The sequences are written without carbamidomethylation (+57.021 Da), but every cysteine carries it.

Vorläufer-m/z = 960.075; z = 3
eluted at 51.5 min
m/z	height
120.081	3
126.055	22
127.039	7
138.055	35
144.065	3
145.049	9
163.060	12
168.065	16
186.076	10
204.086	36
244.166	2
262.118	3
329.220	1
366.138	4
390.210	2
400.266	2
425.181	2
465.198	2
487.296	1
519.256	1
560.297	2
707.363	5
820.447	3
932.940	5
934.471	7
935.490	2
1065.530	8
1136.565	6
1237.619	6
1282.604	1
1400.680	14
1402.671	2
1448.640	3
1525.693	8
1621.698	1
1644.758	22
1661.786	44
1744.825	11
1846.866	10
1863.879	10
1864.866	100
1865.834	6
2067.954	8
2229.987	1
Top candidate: FN(HexNAc2Hex5)YTAMNLFCRPK (90%)
Mods: an N-glycan of composition HexNAc2Hex5 on N2 | Formula: C121H188N22O54S2 | Calculated monoisotopic mass: 2877.2083 Da | Cleavages seen: 9 of 12 | Species: Apis mellifera | Measured neutral mass: 2877.203 Da | Order not shown by the fragments: F1-N2, M6-N7, P12-K13
Ion assignments: 244.166 -> y2 | 400.266 -> y3 | 560.297 -> y4 | 707.363 -> y5 | 820.447 -> y6 | 1065.530 -> y8 | 1136.565 -> y9 | 1237.619 -> y10 | 1400.680 -> y11 | 262.118 -> b2 | 425.181 -> b3 | 138.055 -> oxonium HexNAc fragment | 144.065 -> oxonium HexNAc fragment | 168.065 -> oxonium HexNAc-2H2O | 186.076 -> oxonium HexNAc-H2O | 204.086 -> oxonium HexNAc | 366.138 -> oxonium HexHexNAc | 932.940 -> Y1++ | 1661.786 -> Y0 | 1864.866 -> Y1 | 2067.954 -> Y2 | 2229.987 -> Y3 | 120.081 -> imm(F)

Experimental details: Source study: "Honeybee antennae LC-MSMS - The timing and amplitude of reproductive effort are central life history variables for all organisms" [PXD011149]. The sample was sourced from Apis mellifera. Digestion was done with trypsin. The measurements were made on Q Exactive.